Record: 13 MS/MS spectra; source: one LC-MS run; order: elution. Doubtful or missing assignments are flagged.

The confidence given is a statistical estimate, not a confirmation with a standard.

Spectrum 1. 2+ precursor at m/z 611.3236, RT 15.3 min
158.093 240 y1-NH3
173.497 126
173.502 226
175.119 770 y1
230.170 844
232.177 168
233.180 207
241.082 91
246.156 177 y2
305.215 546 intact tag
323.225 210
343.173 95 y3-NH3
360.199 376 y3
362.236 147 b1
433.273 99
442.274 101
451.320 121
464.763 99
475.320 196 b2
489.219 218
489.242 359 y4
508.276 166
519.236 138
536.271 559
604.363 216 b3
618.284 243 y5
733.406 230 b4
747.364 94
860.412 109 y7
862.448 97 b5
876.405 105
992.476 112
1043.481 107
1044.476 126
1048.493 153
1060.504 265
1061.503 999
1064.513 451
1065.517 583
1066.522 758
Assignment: [TMTpro]-GLEEENAR
Est. probability: 99%
Residues whose order the peaks leave open: none

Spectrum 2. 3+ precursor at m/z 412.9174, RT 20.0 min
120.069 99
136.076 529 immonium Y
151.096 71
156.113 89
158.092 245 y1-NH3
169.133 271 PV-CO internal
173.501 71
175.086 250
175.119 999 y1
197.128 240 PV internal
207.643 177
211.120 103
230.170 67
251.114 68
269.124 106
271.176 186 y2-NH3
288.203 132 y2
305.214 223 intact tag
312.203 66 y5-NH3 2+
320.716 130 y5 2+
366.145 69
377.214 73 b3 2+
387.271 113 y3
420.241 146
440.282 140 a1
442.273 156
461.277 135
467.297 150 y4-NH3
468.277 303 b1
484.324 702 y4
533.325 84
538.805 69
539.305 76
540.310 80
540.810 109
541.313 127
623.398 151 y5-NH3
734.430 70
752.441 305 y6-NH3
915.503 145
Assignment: [TMTpro]-YERPVLR
Est. probability: 99%
Residues whose order the peaks leave open: none

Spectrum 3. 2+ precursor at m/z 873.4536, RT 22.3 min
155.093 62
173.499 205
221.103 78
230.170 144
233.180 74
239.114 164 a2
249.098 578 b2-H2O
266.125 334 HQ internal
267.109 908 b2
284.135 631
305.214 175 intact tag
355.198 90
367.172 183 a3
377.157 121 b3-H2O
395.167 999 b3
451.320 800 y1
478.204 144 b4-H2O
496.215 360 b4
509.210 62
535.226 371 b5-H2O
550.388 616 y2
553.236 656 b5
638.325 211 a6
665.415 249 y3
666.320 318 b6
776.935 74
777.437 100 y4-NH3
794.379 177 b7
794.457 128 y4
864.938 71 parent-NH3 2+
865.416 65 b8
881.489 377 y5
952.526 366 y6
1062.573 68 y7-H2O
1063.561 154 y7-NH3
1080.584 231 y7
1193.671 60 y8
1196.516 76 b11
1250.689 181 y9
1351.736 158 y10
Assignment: [Acetyl]-SHQTGIQASEDVK[TMTpro]
Est. probability: 99%
Residues whose order the peaks leave open: S1-H2

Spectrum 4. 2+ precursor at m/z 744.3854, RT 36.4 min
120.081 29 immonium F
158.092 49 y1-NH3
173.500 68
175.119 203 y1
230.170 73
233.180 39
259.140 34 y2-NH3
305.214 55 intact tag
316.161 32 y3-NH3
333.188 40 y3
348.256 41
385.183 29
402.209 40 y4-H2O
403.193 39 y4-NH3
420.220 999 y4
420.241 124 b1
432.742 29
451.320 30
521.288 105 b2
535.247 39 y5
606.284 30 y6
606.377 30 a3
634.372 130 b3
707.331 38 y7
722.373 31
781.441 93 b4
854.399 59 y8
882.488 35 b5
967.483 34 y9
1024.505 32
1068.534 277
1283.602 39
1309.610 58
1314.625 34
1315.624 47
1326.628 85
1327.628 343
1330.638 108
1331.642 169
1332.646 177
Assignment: [TMTpro]-DTLFTADSGTR
Est. probability: 99%
Residues whose order the peaks leave open: G9-T10

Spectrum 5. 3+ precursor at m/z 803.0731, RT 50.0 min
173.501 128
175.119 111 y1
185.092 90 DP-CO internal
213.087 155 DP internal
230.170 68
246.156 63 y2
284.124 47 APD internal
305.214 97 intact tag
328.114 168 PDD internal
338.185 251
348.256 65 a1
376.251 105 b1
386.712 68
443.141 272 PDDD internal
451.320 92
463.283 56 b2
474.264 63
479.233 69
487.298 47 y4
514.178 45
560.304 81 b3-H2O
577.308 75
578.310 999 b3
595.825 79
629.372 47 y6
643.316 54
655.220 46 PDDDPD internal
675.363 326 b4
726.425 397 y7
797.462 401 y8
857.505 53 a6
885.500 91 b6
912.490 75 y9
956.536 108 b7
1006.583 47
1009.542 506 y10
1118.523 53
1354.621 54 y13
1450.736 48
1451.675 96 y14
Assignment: [TMTpro]-ASDPPLAPDDDPDAPAAQLAR
Est. probability: 99%
Residues whose order the peaks leave open: P5-L6, Q18-L19

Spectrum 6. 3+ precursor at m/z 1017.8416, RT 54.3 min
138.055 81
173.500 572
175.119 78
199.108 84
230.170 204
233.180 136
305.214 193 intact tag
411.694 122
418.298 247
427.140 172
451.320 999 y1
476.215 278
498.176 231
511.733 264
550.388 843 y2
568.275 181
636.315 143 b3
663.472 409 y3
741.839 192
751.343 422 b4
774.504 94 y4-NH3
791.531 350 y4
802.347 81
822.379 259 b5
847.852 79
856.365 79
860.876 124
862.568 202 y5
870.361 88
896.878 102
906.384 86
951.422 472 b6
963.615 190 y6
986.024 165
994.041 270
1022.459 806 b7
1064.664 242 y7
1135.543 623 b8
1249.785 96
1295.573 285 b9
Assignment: [TMTpro]-TDDDAEAIC[Carbamidomethyl]SM[Oxidation]C[Carbamidomethyl]NALTTAQIVK[TMTpro]
Est. probability: 90%
Residues whose order the peaks leave open: T1-D3, S10-L15

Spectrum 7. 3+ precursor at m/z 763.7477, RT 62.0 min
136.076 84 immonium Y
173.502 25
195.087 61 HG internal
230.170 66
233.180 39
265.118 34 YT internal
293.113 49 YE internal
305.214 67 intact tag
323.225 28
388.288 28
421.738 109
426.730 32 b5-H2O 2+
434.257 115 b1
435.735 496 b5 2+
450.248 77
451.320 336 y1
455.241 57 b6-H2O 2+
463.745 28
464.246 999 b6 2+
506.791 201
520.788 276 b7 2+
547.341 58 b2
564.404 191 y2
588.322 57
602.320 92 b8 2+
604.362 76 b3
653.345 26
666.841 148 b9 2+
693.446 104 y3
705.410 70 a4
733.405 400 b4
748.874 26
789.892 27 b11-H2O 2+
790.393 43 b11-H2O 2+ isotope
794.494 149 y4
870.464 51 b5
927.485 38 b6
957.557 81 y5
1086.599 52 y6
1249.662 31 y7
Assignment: [TMTpro]-ELGEHGLYEYTELK[TMTpro]
Est. probability: 99%
Residues whose order the peaks leave open: none

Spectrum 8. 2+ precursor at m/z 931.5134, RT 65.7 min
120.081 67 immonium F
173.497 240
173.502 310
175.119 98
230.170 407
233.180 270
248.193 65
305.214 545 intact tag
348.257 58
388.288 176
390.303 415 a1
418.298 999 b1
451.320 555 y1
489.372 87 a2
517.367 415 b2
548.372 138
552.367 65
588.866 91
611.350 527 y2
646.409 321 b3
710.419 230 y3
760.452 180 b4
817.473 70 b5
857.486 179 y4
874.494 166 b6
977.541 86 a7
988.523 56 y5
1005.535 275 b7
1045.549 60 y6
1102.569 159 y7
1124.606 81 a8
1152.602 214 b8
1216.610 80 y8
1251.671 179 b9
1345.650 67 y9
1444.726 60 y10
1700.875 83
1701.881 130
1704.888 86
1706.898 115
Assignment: [TMTpro]-LVENGGMFVC[Carbamidomethyl]K[TMTpro]
Est. probability: 99%
Residues whose order the peaks leave open: none

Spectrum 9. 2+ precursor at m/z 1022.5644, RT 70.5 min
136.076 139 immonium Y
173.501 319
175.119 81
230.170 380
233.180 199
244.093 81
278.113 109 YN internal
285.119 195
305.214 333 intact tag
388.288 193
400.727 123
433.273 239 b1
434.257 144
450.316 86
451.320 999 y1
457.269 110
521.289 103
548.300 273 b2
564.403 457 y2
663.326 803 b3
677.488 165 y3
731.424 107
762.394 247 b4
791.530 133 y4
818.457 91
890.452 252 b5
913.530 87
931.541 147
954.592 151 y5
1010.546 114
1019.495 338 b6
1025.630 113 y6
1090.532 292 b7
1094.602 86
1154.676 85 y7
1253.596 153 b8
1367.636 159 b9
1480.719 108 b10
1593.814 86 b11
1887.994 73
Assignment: [TMTpro]-QDDVQEAYNLIK[TMTpro]
Est. probability: 99%
Residues whose order the peaks leave open: none

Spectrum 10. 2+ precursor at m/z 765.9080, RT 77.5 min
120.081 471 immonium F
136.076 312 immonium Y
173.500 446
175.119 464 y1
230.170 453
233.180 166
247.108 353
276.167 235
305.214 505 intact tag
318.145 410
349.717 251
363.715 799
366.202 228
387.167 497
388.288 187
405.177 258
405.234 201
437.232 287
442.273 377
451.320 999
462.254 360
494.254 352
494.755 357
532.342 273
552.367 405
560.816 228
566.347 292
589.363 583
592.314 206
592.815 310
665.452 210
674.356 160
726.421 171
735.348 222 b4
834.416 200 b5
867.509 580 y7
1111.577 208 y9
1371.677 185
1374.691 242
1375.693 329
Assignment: [TMTpro]-DEDAVYLVFR
Est. probability: 99%
Residues whose order the peaks leave open: E2-D3, Y6-F9

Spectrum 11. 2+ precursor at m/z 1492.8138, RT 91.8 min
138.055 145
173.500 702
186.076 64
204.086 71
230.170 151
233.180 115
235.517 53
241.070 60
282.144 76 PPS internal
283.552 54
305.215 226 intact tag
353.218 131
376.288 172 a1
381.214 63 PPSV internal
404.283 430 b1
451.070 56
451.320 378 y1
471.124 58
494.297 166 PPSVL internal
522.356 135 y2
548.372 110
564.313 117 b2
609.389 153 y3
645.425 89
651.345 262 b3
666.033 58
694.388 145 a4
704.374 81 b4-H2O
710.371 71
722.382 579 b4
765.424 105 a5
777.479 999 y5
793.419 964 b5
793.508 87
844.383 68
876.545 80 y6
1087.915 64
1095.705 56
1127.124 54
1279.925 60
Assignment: [TMTpro]-VC[Carbamidomethyl]SAAPPSVLSETGFSLTVPASAK[TMTpro]
Est. probability: 90%
Residues whose order the peaks leave open: P6-T18, P20-A21

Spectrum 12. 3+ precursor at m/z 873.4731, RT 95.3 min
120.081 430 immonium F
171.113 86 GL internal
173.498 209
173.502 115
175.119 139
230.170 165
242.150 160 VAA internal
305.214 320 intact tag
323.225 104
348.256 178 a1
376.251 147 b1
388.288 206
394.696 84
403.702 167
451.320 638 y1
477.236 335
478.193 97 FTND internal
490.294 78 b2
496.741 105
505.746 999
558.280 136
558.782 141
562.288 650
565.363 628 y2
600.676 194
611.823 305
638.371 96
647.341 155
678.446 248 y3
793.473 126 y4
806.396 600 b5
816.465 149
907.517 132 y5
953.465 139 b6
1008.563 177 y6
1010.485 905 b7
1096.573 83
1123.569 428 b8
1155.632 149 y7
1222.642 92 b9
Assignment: [TMTpro]-ANNSDFGLVAAVFTNDINK[TMTpro]
Est. probability: 99%
Residues whose order the peaks leave open: N3-D5, A10-V12

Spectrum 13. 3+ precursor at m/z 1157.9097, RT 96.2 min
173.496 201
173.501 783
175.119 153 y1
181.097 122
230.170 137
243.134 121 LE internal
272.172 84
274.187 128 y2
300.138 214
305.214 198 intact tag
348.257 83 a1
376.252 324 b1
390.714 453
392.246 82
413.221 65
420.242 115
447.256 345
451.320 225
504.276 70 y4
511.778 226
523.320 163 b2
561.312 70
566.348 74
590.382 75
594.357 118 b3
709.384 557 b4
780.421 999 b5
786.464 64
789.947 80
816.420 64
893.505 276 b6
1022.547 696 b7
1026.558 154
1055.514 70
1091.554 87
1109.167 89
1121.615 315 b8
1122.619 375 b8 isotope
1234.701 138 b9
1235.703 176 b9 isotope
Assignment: [TMTpro]-AFADALEVIPM[Oxidation]ALSENSGM[Oxidation]NPIQTMTEVR
Est. probability: 35%
Runners-up: [TMTpro]-AFADALEVIPMALSENSGM[Oxidation]NPIQTM[Oxidation]TEVR, probability 35%; [TMTpro]-AFADALEVIPM[Oxidation]ALSENSGMNPIQTM[Oxidation]TEVR, probability 20%
Same sequence; the site is what is uncertain.

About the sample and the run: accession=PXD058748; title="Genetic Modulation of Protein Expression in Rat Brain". The sample was sourced from Rattus norvegicus. Conditions of this sample: material: whole brain. Proteins were proteolysed with trypsin. Mass spectrometer Orbitrap Fusion, fragmentation HCD.